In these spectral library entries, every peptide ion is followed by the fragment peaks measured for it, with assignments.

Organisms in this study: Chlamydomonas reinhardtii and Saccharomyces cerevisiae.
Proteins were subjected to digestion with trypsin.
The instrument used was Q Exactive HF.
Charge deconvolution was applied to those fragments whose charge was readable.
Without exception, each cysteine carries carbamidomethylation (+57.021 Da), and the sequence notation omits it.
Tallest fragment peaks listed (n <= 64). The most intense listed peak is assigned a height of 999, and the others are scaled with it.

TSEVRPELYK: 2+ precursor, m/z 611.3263
85.011/104
86.097/517 <immonium L/I>
92.017/66
101.071/47
102.055/81 <immonium E>
103.022/102
103.039/418
110.072/93
117.055/87
118.999/66
120.081/99
129.055/115
129.066/52
129.102/999 <y1-H2O>
130.086/344 <y1-NH3>
134.993/88
136.076/505 <immonium Y>
141.102/62
143.071/47
143.118/77
147.065/73
147.113/569 <y1>
149.009/159
160.043/105
161.092/97 <a2>
169.098/68
169.134/70
173.129/93
175.119/193
176.021/81
178.053/414
185.166/62
189.058/48
189.087/102 <b2>
197.129/62
201.124/88
210.025/373
212.042/63
215.140/57
220.927/48
228.135/53
240.135/55
242.150/48
242.186/55
244.167/85
249.160/57
249.989/58
260.197/48
262.142/57
267.998/107
310.176/247 <y2>
504.319/212
573.297/71 <b5>
590.321/68
799.395/305 <b7>
884.482/65 <a8>
904.523/145 <y7>
912.477/345 <b8>
1012.391/67
1047.555/101
1075.541/208 <b9>
1120.586/82
1120.600/126 <y9>
1221.645/943 <parent>
Probability: 99%

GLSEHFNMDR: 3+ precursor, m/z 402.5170
84.081/171
85.011/307
86.097/999 <immonium L/I>
87.027/108
87.044/79
102.055/86 <immonium E>
103.022/452
103.039/335
110.072/447 <immonium H>
112.087/79 <immonium R-NH3>
117.055/139
118.999/191
120.081/227 <immonium F>
121.032/138
123.117/133
129.055/144
129.066/98
129.102/269
130.087/116
131.070/79
134.993/531
136.076/377
143.070/73
143.118/999 <a2>
147.113/173
153.004/226
160.043/80
167.069/94
170.117/135
171.113/136 <b2>
175.054/75
175.119/712 <y1>
178.054/109
179.082/179
187.025/134
187.144/135
188.092/226
188.129/268
189.088/103
201.124/483
202.108/276
205.035/116
210.026/287
216.123/133
221.012/99
230.082/143
237.008/91
248.160/83
285.136/98
303.176/71
311.111/132
336.129/111 <int. SEH-H2O>
354.141/160 <int. SEH>
450.245/451
531.326/130
533.282/176
535.228/315 <y4>
597.282/154
630.394/111
682.295/559 <y5>
696.347/133
722.325/197
819.356/696 <y6>
1035.428/247 <y8>
Probability: 99%

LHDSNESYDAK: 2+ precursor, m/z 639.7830
110.072/365 <immonium H>
112.051/58
122.082/82
122.722/50
129.066/88
129.102/487 <y1-H2O>
130.087/222 <y1-NH3>
136.062/141
136.075/92 <immonium Y>
147.078/155
147.112/378 <y1>
158.093/57
166.061/366
175.072/51
175.120/193
201.124/100 <y2-NH3>
207.732/48
210.026/163
218.151/345 <y2>
223.157/252 <a2>
223.876/363
226.085/50
229.120/52
232.144/61
234.124/347
251.150/999 <b2>
253.094/138 <int. HD>
274.188/168
333.177/157 <y3>
413.951/53
477.220/57
564.716/57
567.271/93
622.261/124
662.313/108
712.320/73 <y6>
809.356/61
902.412/65
913.397/113 <y8>
1028.411/523 <y9>
1059.570/400
1165.481/498 <y10>
Probability: 99%